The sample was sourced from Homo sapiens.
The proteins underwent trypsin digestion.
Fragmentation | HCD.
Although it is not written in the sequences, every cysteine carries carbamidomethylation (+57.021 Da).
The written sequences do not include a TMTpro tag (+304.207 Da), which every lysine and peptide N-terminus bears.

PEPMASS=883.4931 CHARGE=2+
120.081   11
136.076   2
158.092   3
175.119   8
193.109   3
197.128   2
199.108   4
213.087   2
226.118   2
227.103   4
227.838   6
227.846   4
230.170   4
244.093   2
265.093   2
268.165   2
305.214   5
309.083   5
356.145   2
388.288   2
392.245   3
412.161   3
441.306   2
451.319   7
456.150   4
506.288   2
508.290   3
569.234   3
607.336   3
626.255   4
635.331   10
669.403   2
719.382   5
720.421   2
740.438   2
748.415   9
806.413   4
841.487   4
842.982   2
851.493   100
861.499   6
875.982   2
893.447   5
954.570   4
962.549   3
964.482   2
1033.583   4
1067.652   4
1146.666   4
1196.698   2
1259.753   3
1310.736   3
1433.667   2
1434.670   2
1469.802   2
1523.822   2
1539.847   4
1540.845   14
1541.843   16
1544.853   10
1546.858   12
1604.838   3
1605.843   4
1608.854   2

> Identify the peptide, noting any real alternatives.
1. SNEILTAIIQGM(ox)R - 0.99

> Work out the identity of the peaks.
{"y(1)-NH3": 158.092, "y(1)": 175.119, "tag ion": 305.214, "b(1)": 392.245, "b(2)": 506.288, "a(3)": 607.336, "b(3)": 635.331, "y(6)-CH4SO": 669.403, "a(4)": 720.421, "y(7)-CH4SO": 740.438, "b(4)": 748.415, "y(8)-CH4SO": 841.487, "parent-CH4SO 2+": 851.493, "b(5)": 861.499, "y(9)-CH4SO": 954.570, "b(6)": 962.549, "b(7)": 1033.583, "y(10)-CH4SO": 1067.652, "b(8)": 1146.666, "y(11)-CH4SO": 1196.698, "b(9)": 1259.753, "y(12)-CH4SO": 1310.736}

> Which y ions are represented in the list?
y1.

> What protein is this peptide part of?
Importin subunit beta-1 (KPNB1, Q14974), residues 170 to 182.

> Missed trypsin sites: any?
It has none.

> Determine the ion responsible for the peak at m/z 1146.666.
The peak at m/z 1146.666 is assigned to b(8), which represents the first 8 residues (SNEILTAI), charge 1+.